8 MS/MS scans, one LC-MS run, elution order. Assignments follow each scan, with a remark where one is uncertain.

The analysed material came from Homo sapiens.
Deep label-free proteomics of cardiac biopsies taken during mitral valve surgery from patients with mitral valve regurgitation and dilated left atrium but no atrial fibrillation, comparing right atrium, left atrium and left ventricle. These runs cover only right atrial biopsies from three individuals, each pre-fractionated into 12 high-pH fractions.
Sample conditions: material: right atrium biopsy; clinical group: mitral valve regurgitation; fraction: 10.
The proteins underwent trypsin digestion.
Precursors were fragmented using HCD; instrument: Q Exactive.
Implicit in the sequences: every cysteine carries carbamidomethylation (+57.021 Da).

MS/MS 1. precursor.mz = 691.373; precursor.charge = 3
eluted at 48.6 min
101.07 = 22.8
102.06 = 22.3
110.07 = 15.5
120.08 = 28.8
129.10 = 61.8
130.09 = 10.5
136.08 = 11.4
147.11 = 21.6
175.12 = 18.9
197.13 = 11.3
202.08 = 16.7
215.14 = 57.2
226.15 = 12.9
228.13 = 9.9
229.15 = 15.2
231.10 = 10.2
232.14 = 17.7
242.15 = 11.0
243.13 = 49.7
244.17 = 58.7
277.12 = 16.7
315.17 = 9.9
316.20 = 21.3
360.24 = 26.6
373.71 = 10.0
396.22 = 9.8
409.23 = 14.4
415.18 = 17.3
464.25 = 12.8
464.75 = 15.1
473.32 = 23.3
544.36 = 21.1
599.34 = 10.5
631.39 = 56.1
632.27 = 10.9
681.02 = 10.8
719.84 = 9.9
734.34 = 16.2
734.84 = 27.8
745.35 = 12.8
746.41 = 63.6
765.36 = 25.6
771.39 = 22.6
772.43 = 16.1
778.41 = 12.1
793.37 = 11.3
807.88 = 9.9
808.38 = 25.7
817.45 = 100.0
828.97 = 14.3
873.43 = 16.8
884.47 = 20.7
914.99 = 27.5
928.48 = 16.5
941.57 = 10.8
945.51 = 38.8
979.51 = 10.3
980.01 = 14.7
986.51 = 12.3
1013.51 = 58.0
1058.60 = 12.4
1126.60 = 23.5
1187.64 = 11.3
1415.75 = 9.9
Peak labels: 101.07 = immonium Q, 102.06 = immonium E, 175.12 = y1, 215.14 = a2, 232.14 = y2, 242.15 = int. LQ, 243.13 = b2, 316.20 = y6++, 360.24 = y3, 373.71 = y7++, 409.23 = y8++, 415.18 = b4, 464.25 = y9-H2O++, 464.75 = y9-NH3++, 473.32 = y4, 544.36 = y5, 631.39 = y6, 746.41 = y7, 771.39 = b7, 772.43 = y14++, 817.45 = y8, 828.97 = y15++, 884.47 = b8, 914.99 = y17++, 928.48 = y9-NH3, 945.51 = y9, 979.51 = y18++, 980.01 = y18++ M+1, 1013.51 = b9, 1058.60 = y10, 1126.60 = b10, 1187.64 = y11, 1415.75 = y13
Ranking:
  LEGDLKDLELQADSAIKGR as its M+1 isotope, 0.99

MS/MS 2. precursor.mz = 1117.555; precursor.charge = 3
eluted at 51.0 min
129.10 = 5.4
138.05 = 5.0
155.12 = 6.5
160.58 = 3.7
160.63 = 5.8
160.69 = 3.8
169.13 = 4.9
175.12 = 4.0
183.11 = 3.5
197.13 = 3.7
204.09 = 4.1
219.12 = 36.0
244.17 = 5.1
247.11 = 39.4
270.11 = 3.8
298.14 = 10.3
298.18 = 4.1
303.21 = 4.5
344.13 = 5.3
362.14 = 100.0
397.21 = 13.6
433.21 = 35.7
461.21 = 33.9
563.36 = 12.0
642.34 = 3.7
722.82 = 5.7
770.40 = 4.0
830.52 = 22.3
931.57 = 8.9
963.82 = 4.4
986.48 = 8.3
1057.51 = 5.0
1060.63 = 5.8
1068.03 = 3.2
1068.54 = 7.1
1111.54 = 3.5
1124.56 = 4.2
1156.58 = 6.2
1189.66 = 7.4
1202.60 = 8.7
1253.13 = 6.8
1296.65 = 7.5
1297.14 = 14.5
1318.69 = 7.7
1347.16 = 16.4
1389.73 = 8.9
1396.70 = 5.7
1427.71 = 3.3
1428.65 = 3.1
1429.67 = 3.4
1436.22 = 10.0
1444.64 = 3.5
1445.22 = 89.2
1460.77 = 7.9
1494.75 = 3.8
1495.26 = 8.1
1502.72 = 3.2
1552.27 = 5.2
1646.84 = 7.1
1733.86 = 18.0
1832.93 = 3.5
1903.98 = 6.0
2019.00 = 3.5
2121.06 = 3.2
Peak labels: 129.10 = y1-H2O, 169.13 = int. VP-CO, 183.11 = b2-CH4SO, 197.13 = int. VP, 219.12 = a2, 247.11 = b2, 298.14 = b3-CH4SO, 298.18 = int. PVT, 303.21 = y2, 344.13 = b3-H2O, 362.14 = b3, 397.21 = b4-CH4SO, 433.21 = a4, 461.21 = b4, 563.36 = y4, 830.52 = y7, 931.57 = y8, 1111.54 = precursor-NH3+++, 1124.56 = y21++, 1189.66 = y10, 1202.60 = y23++, 1253.13 = y24++, 1296.65 = y25++, 1318.69 = y11, 1347.16 = y26++, 1389.73 = y12, 1396.70 = y27++, 1428.65 = b14-H2O, 1429.67 = b14-NH3, 1436.22 = y28-H2O++, 1445.22 = y28++, 1460.77 = y13, 1494.75 = y29++, 1495.26 = y29++ M+1, 1552.27 = y30++, 1646.84 = y15, 1733.86 = y16, 1832.93 = y17, 1903.98 = y18, 2019.00 = y19
Ranking:
  M(ox)VDVPVTSTGVQTDAVSGEAAEEETPAVFIRK as its M+1 isotope, 0.99

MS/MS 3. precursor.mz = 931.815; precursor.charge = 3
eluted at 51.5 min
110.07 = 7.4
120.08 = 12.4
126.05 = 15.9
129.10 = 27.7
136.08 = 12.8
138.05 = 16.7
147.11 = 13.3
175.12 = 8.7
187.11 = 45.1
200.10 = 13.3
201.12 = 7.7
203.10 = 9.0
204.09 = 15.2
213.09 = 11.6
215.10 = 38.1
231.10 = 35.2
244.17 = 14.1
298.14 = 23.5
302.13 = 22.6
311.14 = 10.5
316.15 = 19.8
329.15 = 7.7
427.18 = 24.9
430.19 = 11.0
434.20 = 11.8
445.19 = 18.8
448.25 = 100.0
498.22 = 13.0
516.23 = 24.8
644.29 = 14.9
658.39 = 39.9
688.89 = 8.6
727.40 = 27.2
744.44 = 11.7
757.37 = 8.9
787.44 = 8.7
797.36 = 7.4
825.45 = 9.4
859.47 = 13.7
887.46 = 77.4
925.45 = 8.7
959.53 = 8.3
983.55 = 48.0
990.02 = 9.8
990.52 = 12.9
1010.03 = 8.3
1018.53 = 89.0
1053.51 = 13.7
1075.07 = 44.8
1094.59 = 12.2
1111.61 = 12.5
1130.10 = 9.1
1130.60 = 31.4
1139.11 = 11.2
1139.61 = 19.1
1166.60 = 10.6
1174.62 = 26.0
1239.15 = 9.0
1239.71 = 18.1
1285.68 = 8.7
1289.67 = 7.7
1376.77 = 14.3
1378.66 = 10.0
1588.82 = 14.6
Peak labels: 110.07 = immonium H, 120.08 = immonium F, 129.10 = y1-H2O, 147.11 = y1, 187.11 = a2, 200.10 = int. AQ, 201.12 = int. VT, 203.10 = int. TE-CO, 213.09 = int. TE-H2O, 215.10 = b2, 231.10 = int. TE, 298.14 = b3-H2O, 302.13 = int. TEA, 311.14 = int. EAQ-H2O, 316.15 = b3, 329.15 = int. EAQ, 427.18 = b4-H2O, 430.19 = int. TEAQ, 445.19 = b4, 448.25 = y4, 498.22 = b5-H2O, 516.23 = b5, 644.29 = b6, 658.39 = y6, 688.89 = y12++, 757.37 = b7, 787.44 = y7, 825.45 = y14++, 983.55 = y9, 990.02 = y17++, 990.52 = y17++ M+1, 1010.03 = y18-NH3++, 1018.53 = y18++, 1075.07 = y19++, 1094.59 = y10-NH3, 1111.61 = y10, 1130.10 = y20-H2O++, 1130.60 = y20-NH3++, 1139.11 = y20++, 1139.61 = y20++ M+1, 1174.62 = y21++, 1239.15 = y22++, 1239.71 = y11, 1289.67 = y23++, 1376.77 = y12
Ranking:
  DVTEAQIGDTLCLHKQPVEPLPGFK as its M+1 isotope, 0.99

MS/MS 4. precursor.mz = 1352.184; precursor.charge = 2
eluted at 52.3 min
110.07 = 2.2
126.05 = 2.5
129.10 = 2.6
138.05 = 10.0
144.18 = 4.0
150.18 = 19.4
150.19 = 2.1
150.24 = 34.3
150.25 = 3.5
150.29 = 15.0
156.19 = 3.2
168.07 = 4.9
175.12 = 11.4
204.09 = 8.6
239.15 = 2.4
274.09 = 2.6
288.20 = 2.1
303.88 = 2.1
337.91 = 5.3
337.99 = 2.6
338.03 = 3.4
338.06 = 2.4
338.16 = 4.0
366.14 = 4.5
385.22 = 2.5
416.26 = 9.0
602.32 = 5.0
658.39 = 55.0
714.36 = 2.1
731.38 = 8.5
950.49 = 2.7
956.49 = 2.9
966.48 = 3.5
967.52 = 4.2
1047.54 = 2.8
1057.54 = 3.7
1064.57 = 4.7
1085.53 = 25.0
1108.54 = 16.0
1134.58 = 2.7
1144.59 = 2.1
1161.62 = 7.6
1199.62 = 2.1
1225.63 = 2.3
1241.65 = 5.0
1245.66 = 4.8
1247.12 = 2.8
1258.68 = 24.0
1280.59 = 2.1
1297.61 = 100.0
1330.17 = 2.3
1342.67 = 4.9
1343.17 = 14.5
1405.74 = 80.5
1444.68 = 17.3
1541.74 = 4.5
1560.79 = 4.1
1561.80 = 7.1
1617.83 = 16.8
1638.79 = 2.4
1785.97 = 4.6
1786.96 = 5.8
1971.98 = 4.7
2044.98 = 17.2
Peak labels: 175.12 = y1, 239.15 = b2-NH3, 288.20 = y2, 385.22 = b3, 416.26 = y3, 658.39 = y5, 714.36 = b6-NH3, 731.38 = b6, 950.49 = y8-NH3, 956.49 = b8, 967.52 = y8, 1047.54 = y9-NH3, 1057.54 = a9, 1064.57 = y9, 1085.53 = b9, 1144.59 = y10-NH3, 1161.62 = y10, 1241.65 = y11-NH3, 1258.68 = y11, 1280.59 = b11-NH3, 1297.61 = b11, 1342.67 = precursor-H2O++, 1343.17 = precursor-NH3++, 1405.74 = y12, 1444.68 = b12, 1541.74 = b13, 1617.83 = y14, 1638.79 = b14, 1971.98 = y17, 2044.98 = b18
Ranking:
  VREAFQPQEPDFPPPPPDLEQLR as its M+1 isotope, 0.99

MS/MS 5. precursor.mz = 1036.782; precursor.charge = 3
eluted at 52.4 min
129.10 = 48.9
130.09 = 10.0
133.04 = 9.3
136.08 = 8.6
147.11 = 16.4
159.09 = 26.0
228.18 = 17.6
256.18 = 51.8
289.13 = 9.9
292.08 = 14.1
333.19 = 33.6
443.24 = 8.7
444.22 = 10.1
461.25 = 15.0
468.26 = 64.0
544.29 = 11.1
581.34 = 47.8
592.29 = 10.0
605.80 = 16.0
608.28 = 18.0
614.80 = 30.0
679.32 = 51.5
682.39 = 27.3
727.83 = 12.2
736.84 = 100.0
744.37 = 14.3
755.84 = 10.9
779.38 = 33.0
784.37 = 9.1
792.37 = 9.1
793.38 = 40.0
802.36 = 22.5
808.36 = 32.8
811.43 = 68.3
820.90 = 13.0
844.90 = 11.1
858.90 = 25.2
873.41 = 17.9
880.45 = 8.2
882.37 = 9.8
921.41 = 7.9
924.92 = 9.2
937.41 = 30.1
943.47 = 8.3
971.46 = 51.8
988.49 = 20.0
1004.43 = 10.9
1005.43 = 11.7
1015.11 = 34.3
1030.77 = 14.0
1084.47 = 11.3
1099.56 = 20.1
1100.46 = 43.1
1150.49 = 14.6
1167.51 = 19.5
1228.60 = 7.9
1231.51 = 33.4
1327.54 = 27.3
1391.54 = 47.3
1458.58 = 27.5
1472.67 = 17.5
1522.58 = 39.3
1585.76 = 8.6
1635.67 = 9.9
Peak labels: 129.10 = y1-H2O, 130.09 = y1-NH3, 133.04 = immonium C(cam), 136.08 = immonium Y, 147.11 = y1, 159.09 = immonium W, 228.18 = a2, 256.18 = b2, 289.13 = int. CK, 292.08 = int. MC, 333.19 = y2, 443.24 = y3-H2O, 444.22 = y3-NH3, 461.25 = y3, 468.26 = b4, 544.29 = y4-CH4SO, 581.34 = b5, 605.80 = b10-H2O++, 608.28 = y4, 614.80 = b10++, 679.32 = b11++, 682.39 = b6, 727.83 = b12-H2O++, 736.84 = b12++, 744.37 = y6-CH4SO, 784.37 = b13-H2O++, 793.38 = b13++, 808.36 = y6, 811.43 = b7, 858.90 = b14++, 873.41 = y7-CH4SO, 937.41 = y7, 943.47 = a8, 971.46 = b8, 1004.43 = b16++, 1015.11 = precursor-CH4SO+++, 1030.77 = precursor-NH3+++, 1099.56 = b9, 1100.46 = y8, 1150.49 = b18++, 1167.51 = y9-CH4SO, 1228.60 = b10, 1231.51 = y9, 1327.54 = y10-CH4SO, 1391.54 = y10, 1458.58 = y11-CH4SO, 1472.67 = b12, 1522.58 = y11, 1585.76 = b13, 1635.67 = y12
Ranking:
  RVPDITECKEEDIMCMYEAEM(ox)QWK as its M+1 isotope, 0.99

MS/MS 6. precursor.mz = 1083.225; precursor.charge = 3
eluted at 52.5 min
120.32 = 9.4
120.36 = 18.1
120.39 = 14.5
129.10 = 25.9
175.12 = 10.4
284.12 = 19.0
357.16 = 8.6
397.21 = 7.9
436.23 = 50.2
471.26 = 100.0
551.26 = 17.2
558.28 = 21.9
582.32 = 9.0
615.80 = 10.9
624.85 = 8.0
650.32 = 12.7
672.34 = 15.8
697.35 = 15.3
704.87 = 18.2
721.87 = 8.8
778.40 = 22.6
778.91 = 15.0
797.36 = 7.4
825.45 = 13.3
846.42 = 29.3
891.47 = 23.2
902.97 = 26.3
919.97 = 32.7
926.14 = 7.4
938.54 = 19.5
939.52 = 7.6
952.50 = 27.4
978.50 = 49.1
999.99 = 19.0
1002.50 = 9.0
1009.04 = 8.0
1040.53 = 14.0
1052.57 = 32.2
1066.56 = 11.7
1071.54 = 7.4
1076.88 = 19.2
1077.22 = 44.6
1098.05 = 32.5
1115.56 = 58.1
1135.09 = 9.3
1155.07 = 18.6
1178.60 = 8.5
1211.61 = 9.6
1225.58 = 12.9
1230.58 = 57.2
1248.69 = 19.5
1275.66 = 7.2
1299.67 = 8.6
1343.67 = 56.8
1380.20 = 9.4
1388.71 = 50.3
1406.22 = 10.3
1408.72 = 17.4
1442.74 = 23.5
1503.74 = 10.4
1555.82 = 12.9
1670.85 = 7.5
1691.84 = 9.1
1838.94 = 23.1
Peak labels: 175.12 = y1, 284.12 = int. PAD, 357.16 = int. PVC, 397.21 = int. PADL, 436.23 = y3, 471.26 = b5, 551.26 = y4, 558.28 = y9++, 582.32 = int. PEKIN, 615.80 = y10++, 624.85 = b12++, 650.32 = y5, 672.34 = y11++, 697.35 = b7, 704.87 = b13++, 721.87 = y12++, 825.45 = b8, 846.42 = b16++, 891.47 = y7, 902.97 = b17++, 919.97 = y16++, 938.54 = b9, 952.50 = b18++, 978.50 = y8, 999.99 = y17++, 1002.50 = y27+++, 1009.04 = b19++, 1052.57 = b10, 1066.56 = b20++, 1076.88 = precursor-H2O+++, 1077.22 = precursor-NH3+++, 1098.05 = y19++, 1115.56 = y9, 1135.09 = b21++, 1155.07 = y20++, 1178.60 = b22++, 1211.61 = y21++, 1230.58 = y10, 1248.69 = b12, 1275.66 = y22++, 1343.67 = y11, 1380.20 = y24-NH3++, 1388.71 = y24++, 1406.22 = b26++, 1408.72 = b13, 1442.74 = y12, 1555.82 = y13, 1670.85 = y14, 1691.84 = b16, 1838.94 = y16
Ranking:
  KLGGDPEKINPVCPADLVIDHSIQVDFNR as its M+1 isotope, 0.99

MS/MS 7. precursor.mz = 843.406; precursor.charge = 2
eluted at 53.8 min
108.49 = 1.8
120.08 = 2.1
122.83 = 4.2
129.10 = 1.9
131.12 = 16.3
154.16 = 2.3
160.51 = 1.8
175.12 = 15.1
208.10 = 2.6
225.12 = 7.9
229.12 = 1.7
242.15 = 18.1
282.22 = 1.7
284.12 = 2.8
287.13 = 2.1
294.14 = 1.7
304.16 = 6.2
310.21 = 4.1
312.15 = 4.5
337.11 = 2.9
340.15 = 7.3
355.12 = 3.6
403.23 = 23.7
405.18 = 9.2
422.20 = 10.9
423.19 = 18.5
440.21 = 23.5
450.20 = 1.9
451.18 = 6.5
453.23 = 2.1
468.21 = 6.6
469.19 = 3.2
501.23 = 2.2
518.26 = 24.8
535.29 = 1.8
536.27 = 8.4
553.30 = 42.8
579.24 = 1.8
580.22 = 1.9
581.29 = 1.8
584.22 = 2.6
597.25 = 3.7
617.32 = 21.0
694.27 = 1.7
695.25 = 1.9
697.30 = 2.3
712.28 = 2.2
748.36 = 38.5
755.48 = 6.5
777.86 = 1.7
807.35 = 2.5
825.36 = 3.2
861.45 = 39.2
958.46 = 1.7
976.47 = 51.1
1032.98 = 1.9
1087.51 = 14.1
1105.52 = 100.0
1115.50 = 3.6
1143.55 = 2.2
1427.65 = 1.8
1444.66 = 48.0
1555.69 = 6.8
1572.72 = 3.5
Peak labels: 175.12 = y1, 225.12 = b2-NH3, 229.12 = int. DL, 242.15 = b2, 287.13 = y2-NH3, 304.16 = y2, 337.11 = int. QN(-nh3)E-H2O, 340.15 = int. N(-nh3)EI, 355.12 = int. QN(-nh3)E, 403.23 = y3, 440.21 = a4, 450.20 = b4-H2O, 451.18 = b4-NH3, 468.21 = b4, 469.19 = int. N(-nh3)EIE, 501.23 = y4-NH3, 518.26 = y4, 553.30 = a5, 581.29 = b5, 617.32 = y5, 748.36 = y6, 777.86 = y13-H2O++, 807.35 = b7-H2O, 825.36 = b7, 861.45 = y7, 958.46 = y8-H2O, 976.47 = y8, 1087.51 = y9-H2O, 1105.52 = y9, 1427.65 = y12-NH3, 1444.66 = y12, 1555.69 = y13-NH3, 1572.72 = y13
Ranking:
  LQN(-nh3)EIEDLMVDVER, 0.75

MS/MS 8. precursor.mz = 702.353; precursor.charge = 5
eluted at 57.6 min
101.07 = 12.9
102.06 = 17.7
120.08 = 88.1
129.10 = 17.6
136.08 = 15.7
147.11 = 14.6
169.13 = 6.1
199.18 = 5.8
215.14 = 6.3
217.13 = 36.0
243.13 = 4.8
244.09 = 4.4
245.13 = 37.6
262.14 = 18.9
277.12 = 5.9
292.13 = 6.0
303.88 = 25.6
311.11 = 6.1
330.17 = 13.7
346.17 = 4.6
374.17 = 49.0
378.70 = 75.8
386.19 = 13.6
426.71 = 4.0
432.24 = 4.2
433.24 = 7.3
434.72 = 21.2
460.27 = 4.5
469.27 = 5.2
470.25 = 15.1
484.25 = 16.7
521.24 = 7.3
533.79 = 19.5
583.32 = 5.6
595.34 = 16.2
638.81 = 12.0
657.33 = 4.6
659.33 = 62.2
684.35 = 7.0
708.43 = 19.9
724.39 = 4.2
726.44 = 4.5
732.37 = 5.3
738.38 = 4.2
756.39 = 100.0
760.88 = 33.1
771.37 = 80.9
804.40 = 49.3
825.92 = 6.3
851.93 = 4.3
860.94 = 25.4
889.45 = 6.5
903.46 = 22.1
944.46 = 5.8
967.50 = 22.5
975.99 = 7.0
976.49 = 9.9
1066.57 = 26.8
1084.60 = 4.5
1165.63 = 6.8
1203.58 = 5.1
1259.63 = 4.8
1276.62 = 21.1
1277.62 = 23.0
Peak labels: 101.07 = immonium Q, 102.06 = immonium E, 120.08 = immonium F, 129.10 = y1-H2O, 136.08 = immonium Y, 147.11 = y1, 215.14 = int. LE-CO, 217.13 = int. PF-CO, 243.13 = int. LE, 244.09 = int. EN, 245.13 = int. PF, 277.12 = int. FE, 311.11 = int. M(ox)Y, 330.17 = y6++, 374.17 = int. PFE, 378.70 = y7++, 386.19 = b7++, 433.24 = y4, 434.72 = b8++, 484.25 = b9++, 521.24 = int. PFEF, 533.79 = b10++, 583.32 = b11++, 638.81 = y11++, 657.33 = b6, 659.33 = y6, 738.38 = y7-H2O, 756.39 = y7, 771.37 = b7, 825.92 = b15++, 903.46 = y8, 967.50 = b9, 1066.57 = b10, 1165.63 = b11, 1276.62 = y11, 1277.62 = y11 M+1
Ranking:
  SAIRDNNPVVVLENELM(ox)YGVPFEFPPEAQSK as its M+2 isotope, 0.90